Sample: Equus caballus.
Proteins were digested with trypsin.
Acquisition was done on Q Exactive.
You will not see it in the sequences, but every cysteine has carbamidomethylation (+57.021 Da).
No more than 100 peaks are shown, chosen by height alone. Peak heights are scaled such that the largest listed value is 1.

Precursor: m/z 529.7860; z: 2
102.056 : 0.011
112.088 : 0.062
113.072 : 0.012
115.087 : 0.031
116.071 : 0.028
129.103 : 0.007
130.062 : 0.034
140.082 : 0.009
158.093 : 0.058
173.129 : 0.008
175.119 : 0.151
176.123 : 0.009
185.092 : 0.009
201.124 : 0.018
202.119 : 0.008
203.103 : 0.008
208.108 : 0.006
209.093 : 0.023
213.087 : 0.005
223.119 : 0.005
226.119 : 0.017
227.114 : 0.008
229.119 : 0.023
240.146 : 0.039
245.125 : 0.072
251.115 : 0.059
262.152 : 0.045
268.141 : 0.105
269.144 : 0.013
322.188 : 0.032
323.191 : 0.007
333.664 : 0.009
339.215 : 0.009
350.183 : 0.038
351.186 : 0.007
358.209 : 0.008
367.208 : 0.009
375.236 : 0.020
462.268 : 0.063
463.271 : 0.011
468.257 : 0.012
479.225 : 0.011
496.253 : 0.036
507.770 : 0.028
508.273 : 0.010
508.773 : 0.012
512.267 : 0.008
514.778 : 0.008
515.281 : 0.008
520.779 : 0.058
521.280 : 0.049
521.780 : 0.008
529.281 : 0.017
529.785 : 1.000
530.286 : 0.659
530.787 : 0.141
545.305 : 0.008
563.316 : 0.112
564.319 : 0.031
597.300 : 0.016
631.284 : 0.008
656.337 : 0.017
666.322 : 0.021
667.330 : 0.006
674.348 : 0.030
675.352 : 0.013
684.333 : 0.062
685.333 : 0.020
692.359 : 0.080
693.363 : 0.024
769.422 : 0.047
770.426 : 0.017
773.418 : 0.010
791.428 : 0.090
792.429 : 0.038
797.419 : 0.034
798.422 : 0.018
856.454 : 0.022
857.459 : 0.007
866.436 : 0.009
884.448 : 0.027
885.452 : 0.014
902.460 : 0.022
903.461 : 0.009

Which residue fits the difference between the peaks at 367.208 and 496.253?
The gap equals 129.045 and corresponds to glutamate (E), which has a residue mass of 129.043.

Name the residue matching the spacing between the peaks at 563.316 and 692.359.
Taking the difference yields 129.043, in agreement with glutamate (E), residue mass 129.043.

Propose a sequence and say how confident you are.
(-17.03)-QRVETSISR (99%)

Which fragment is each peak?
prec++ 529.785
prec++ isotope 530.286
y1 175.119
prec++ 2nd isotope 530.787
y5 563.316
b2 268.141
y7 791.428
y6 692.359
y2-NH3 245.125
y4 462.268
b6 684.333
imm R-NH3 112.088
b2-NH3 251.115
prec-H2O++ 520.779
y1-NH3 158.093
prec-H2O++ isotope 521.280
a7 769.422
y2 262.152
a2 240.146
b3-NH3 350.183
y7 isotope 792.429
b4 496.253
b7 797.419
y5 isotope 564.319
y6-H2O 674.348
b8 884.448
y6 isotope 693.363
int VE 229.119
a8 856.454
b6-H2O 666.322
b6 isotope 685.333
y3 375.236
int SI 201.124
b7 isotope 798.422
a6 656.337
a7 isotope 770.426
b5 597.300
b8 isotope 885.452
y6-H2O isotope 675.352
b2 isotope 269.144
a4 468.257
b4-NH3 479.225
imm E 102.056
y4 isotope 463.271
y7-H2O 773.418
a3 339.215
b3 367.208
b6-H2O++ 333.664
y1 isotope 176.123
b8-H2O 866.436
y3-NH3 358.209
prec-H2O++ 2nd isotope 521.780
y5-H2O 545.305
int SI-CO 173.129
b3-NH3 isotope 351.186
a8 isotope 857.459
b6-H2O isotope 667.330

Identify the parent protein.
C4a anaphylatoxin (LOC100059239, A0A9L0R7H5), residues 1166 to 1174.

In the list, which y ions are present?
y1, y2, y3, y4, y5, y6 and y7.